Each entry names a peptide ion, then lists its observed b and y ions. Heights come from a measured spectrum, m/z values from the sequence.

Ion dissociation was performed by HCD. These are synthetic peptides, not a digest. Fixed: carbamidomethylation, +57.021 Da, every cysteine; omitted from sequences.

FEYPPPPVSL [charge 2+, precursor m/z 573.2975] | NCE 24
132.102 50 y1
219.134 100 y2
277.118 44 b2
318.202 3 y3
415.255 16 y4
440.182 23 b3
512.308 31 y5
537.234 11 b4
609.361 27 y6
634.287 27 b5
706.413 58 y7
731.340 32 b6
828.393 5 b7
869.477 8 y8
927.461 55 b8
1014.493 13 b9

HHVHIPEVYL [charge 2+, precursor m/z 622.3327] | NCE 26
132.102 5 y1
275.125 11 b2
295.165 44 y2
312.672 3 b5++
374.194 5 b3
394.234 5 y3
425.720 50 b7++
475.254 100 b8++
511.252 13 b4
556.785 42 b9++
620.329 39 y5
624.336 78 b5
733.413 5 y6
850.432 16 b7
949.500 54 b8
969.540 5 y8
1106.599 5 y9
1112.564 6 b9

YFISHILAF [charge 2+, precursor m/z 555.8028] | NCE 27
166.086 100 y1
237.123 53 y2
311.139 42 b2
381.203 7 b6++
437.745 7 b7++
600.350 8 y5
648.314 19 b5
687.382 18 y6
761.398 37 b6
800.466 45 y7
874.482 56 b7
945.519 55 b8
947.535 20 y8

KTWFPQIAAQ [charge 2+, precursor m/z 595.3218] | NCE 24
147.076 96 y1
218.114 64 y2
289.151 39 y3
486.769 13 b8++
522.287 15 b9++
563.298 69 b4
627.346 72 y6
774.414 15 y7
788.409 24 b6
901.493 67 b7
972.530 81 b8
1043.567 100 b9

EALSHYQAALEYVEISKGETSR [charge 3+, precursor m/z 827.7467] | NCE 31
175.119 14 y1
201.087 14 b2
314.171 5 b3
339.182 5 y6++
363.199 7 y3
382.698 12 y7++
401.203 5 b4
415.196 5 b7++
439.241 16 y8++
450.714 9 b8++
486.233 21 b9++
492.241 9 y4
503.762 28 y9++
538.262 14 b5
542.775 21 b10++
549.263 65 y5
553.296 21 y10++
607.296 37 b11++
634.828 19 y11++
677.358 28 y6
688.828 19 b12++
699.349 9 y12++
701.325 14 b6
738.362 5 b13++
755.891 9 y13++
764.390 100 y7
791.410 16 y14++
826.928 16 y15++
829.384 19 b7
877.474 53 y8
890.957 21 y16++
900.421 26 b8
971.458 42 b9
972.489 47 y17++
1006.516 86 y9
1041.019 19 y18++
1084.542 40 b10
1213.585 42 b11
1268.648 23 y11
1376.648 26 b12
1397.691 12 y12
1475.717 5 b13
1604.759 5 b14

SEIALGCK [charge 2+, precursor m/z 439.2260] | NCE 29
147.113 7 y1
217.082 93 b2
307.143 17 y2
330.166 16 b3
331.189 3 y6++
364.165 49 y3
401.203 6 b4
477.249 52 y4
548.286 100 y5
661.370 93 y6
790.413 3 y7

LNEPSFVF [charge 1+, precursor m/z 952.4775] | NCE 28
357.177 7 b3
541.262 7 b5
596.308 98 y5
688.330 43 b6
725.350 17 y6
787.398 100 b7